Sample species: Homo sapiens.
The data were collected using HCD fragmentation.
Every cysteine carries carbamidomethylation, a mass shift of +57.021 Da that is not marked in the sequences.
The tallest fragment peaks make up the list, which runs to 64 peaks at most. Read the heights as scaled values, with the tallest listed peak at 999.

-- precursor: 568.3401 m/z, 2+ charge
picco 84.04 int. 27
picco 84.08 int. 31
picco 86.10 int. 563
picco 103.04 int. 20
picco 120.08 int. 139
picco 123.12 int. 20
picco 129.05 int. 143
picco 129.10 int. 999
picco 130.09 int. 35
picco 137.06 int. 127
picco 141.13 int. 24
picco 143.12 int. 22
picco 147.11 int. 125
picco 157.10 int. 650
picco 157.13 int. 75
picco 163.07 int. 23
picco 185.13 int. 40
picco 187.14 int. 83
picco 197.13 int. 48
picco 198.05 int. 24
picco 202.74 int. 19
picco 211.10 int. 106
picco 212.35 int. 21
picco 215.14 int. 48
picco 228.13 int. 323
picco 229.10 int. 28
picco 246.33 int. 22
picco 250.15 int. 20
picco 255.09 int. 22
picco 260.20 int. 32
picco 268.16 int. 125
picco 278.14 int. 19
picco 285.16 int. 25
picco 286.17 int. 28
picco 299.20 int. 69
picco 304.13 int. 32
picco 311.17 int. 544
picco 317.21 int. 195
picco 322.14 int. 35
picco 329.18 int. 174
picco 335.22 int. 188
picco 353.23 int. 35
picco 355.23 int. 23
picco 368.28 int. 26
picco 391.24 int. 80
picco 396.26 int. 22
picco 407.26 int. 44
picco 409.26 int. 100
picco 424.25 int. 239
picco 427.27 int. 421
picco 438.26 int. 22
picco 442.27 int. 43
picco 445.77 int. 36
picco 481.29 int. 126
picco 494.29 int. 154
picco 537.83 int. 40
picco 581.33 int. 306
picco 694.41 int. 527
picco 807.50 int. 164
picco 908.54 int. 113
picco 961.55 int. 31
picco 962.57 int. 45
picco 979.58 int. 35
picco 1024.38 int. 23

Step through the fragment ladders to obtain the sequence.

The precursor is at m/z 568.3401, its charge is 2+, and its neutral mass is 1134.666 Da.

y series, read from the C-terminus, starting from water plus a proton (19.018):
y1 147.11: +128.09 = K
y2 260.20: +113.09 = L/I
y3 407.26: +147.06 = F
y4 494.29: +87.03 = S
y5 581.33: +87.04 = S
y6 694.41: +113.08 = L/I
y7 807.50: +113.09 = L/I
y8 908.54: +101.04 = T
y9 979.58: +71.04 = A
Subtracting the last y ion from MH+: 156.09 = possibly R, or G + V (order not shown)

Starting from a proton (1.007), the b series reads from the N-terminus:
b(n) 157.10: +156.09 = possibly R, or G + V (order not shown)
b(n) 228.13: +71.03 = A
b(n) 329.18: +101.05 = T
b(n) 442.27: +113.09 = L/I

Together the steps give [gap 156.09]ATLLSSFLK, with each open stretch written as its mass. Mass does not tell L from I, so L stands for either.

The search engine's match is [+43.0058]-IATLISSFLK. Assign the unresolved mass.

- [+43.0058]-I: calculated 156.090, observed 156.09
Its calculated mass is 1134.665 Da, and the precursor gives 1134.666.

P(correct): 0.99
Ions assigned: imm. K-NH3 at 84.08, imm. L/I at 86.10, imm. F at 120.08, a1 at 129.10, y1-NH3 at 130.09, y1 at 147.11, b1 at 157.10, int(TL-CO) at 187.14, int(TL-H2O) at 197.13, int(TL) at 215.14, b2 at 228.13, y2 at 260.20, int(ATL-H2O) at 268.16, int(ATL) at 286.17, int(SSF-H2O) at 304.13, b3-H2O at 311.17, int(SSF) at 322.14, b3 at 329.18, y3 at 407.26, b4-H2O at 424.25, b4 at 442.27, y8-H2O(2+) at 445.77, y9-H2O(2+) at 481.29, y4 at 494.29, y5 at 581.33, y6 at 694.41, y7 at 807.50, y8 at 908.54, y9 at 979.58